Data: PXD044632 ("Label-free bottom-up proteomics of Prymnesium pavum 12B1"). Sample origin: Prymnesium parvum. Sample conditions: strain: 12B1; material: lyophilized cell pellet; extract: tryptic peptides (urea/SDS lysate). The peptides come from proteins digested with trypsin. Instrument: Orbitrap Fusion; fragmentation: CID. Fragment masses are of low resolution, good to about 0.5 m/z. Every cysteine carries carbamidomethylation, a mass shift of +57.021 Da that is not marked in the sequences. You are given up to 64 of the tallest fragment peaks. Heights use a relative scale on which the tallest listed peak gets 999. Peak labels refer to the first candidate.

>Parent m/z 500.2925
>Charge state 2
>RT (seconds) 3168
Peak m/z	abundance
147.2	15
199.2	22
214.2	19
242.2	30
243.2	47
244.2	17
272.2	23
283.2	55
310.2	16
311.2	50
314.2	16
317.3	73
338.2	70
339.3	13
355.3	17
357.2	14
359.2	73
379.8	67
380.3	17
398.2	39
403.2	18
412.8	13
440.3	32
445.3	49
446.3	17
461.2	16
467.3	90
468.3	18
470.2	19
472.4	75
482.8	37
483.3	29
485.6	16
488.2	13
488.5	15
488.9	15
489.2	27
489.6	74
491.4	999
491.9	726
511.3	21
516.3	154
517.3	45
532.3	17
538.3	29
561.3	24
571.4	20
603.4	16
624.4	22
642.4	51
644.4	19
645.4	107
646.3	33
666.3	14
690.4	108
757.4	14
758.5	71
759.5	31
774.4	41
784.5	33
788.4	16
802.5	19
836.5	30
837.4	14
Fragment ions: 317.3 = y3 +GLK, 445.3 = y4 +Q, 516.3 = y5 +A, 645.4 = y6 +E, 758.5 = y7 +L, 379.8 = y7 2+, 243.2 = y2-NH3, 338.2 = b3-NH3, 467.3 = b4-NH3, 538.3 = b5-NH3, 836.5 = b8-NH3, 491.4 = precursor-H2O 2+, 446.3 = y4 isotope, 468.3 = b4-NH3 isotope, 517.3 = y5 isotope, 646.3 = y6 isotope, 759.5 = y7 isotope, 837.4 = b8-NH3 isotope
Peptide candidates: {"QLLEAQGLK": "almost certain"}
Modified residues: none | Neutral mass: 998.570 Da | Residues whose order the peaks leave open: Q1-L2, G7-K9